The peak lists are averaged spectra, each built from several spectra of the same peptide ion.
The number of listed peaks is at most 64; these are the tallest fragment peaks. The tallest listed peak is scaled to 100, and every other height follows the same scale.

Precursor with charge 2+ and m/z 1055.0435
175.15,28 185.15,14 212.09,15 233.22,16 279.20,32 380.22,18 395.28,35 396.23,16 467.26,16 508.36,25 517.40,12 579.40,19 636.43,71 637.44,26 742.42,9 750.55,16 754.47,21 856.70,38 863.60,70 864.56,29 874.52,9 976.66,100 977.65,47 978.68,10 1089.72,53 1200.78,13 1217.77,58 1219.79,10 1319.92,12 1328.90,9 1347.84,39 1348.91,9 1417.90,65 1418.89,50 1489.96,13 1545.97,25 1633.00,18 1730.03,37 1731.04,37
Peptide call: FMTPSGAAEQILNLGALGYR, near certain, 99%
Formula: C94H149N25O28S
Theoretical neutral mass: 2108.0725 Da
Matched intensity: 80%
Bonds covered: 14 of 19
Residues the ladder does not order: F1-M2, G6-A7, A8-E9, N13-L14, G18-Y19
Marked peaks: 175.15 y1, 279.20 b2, 380.22 b3, 395.28 y3, 508.36 y4, 579.40 y5, 636.43 y6, 637.44 y6 isotope, 856.70 y17-H2O++, 863.60 y8, 864.56 y8 isotope, 874.52 b9-H2O, 976.66 y9, 977.65 y9 isotope, 1089.72 y10, 1200.78 y11-NH3, 1217.77 y11, 1328.90 y12-H2O, 1417.90 y13, 1418.89 y13 isotope, 1545.97 y15, 1633.00 y16, 1730.03 y17, 1731.04 y17 isotope

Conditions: Sample origin: Zea mays. Acquired with HCD fragmentation. Fragment tolerance: 0.5 m/z.